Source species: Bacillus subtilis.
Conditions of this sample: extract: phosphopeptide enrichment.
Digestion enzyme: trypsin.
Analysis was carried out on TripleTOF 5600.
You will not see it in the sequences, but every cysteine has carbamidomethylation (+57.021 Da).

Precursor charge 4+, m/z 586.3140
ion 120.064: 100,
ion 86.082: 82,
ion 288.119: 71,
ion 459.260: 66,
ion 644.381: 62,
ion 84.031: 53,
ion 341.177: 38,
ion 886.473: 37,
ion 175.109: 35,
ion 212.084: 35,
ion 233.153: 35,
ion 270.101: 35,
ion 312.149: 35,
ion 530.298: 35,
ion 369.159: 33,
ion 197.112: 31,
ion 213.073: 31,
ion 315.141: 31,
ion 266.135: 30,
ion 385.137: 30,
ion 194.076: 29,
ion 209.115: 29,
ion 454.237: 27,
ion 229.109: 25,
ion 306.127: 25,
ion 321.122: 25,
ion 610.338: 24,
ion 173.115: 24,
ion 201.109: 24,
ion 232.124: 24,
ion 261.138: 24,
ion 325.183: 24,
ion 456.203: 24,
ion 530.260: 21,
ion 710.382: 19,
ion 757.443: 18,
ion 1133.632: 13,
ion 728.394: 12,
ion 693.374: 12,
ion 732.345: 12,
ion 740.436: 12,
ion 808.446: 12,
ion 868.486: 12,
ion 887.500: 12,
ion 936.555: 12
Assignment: GTFIIDPDGVIQTVEINAGGIGR
P(correct): 0.60
Next best: n/a
Measured neutral mass: 2341.227 Da
Annotation: y3++ (173.115) | y5 (459.260) | y6 (530.298) | y8 (757.443) | y9 (886.473)